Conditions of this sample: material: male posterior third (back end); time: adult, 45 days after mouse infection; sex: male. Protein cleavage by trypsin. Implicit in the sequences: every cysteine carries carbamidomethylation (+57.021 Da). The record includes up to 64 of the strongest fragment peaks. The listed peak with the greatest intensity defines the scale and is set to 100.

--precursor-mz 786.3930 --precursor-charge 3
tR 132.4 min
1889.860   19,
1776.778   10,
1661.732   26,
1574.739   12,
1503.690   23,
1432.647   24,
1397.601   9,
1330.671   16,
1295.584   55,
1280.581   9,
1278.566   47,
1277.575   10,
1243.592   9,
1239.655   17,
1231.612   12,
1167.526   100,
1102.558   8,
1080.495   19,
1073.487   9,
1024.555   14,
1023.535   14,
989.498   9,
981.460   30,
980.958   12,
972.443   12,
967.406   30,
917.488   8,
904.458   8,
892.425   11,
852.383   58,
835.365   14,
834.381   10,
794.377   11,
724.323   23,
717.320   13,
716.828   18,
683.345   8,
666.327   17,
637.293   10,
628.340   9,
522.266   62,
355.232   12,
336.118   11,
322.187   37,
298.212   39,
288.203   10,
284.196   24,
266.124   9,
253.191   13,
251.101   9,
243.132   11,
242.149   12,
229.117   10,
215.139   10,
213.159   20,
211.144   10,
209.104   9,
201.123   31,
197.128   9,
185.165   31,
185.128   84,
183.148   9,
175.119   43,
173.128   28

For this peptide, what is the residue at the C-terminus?
Arginine (R).

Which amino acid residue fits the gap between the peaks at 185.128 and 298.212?
A residue mass of 113.084, that of leucine or isoleucine (L/I), matches the observed gap of 113.084.

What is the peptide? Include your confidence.
LALVALDSAAHQSLDQSDAEFR
Reliability: 0.99

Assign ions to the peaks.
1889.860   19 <y17>,
1776.778   10 <y16>,
1661.732   26 <unassigned>,
1574.739   12 <unassigned>,
1503.690   23 <y13>,
1432.647   24 <y12>,
1397.601   9 <unassigned>,
1330.671   16 <unassigned>,
1295.584   55 <y11>,
1280.581   9 <unassigned>,
1278.566   47 <y11-NH3>,
1277.575   10 <y11-H2O>,
1243.592   9 <unassigned>,
1239.655   17 <unassigned>,
1231.612   12 <unassigned>,
1167.526   100 <y10>,
1102.558   8 <unassigned>,
1080.495   19 <y9>,
1073.487   9 <unassigned>,
1024.555   14 <unassigned>,
1023.535   14 <unassigned>,
989.498   9 <unassigned>,
981.460   30 <unassigned>,
980.958   12 <y18^2>,
972.443   12 <y18-NH3^2>,
967.406   30 <y8>,
917.488   8 <unassigned>,
904.458   8 <unassigned>,
892.425   11 <unassigned>,
852.383   58 <y7>,
835.365   14 <y7-NH3>,
834.381   10 <y7-H2O>,
794.377   11 <unassigned>,
724.323   23 <y6>,
717.320   13 <unassigned>,
716.828   18 <y12^2>,
683.345   8 <unassigned>,
666.327   17 <unassigned>,
637.293   10 <y5>,
628.340   9 <unassigned>,
522.266   62 <y4>,
355.232   12 <internal-ALVA>,
336.118   11 <unassigned>,
322.187   37 <y2>,
298.212   39 <b3>,
288.203   10 <unassigned>,
284.196   24 <internal-ALV>,
266.124   9 <internal-HQ>,
253.191   13 <unassigned>,
251.101   9 <unassigned>,
243.132   11 <unassigned>,
242.149   12 <unassigned>,
229.117   10 <internal-LD>,
215.139   10 <unassigned>,
213.159   20 <internal-LV>,
211.144   10 <unassigned>,
209.104   9 <internal-AH>,
201.123   31 <internal-SL>,
197.128   9 <unassigned>,
185.165   31 <internal-LV-CO>,
185.128   84 <b2>,
183.148   9 <unassigned>,
175.119   43 <y1>,
173.128   28 <internal-SL-CO>

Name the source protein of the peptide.
T-complex protein 1 subunit beta (G4VQK1), residues 87 to 108.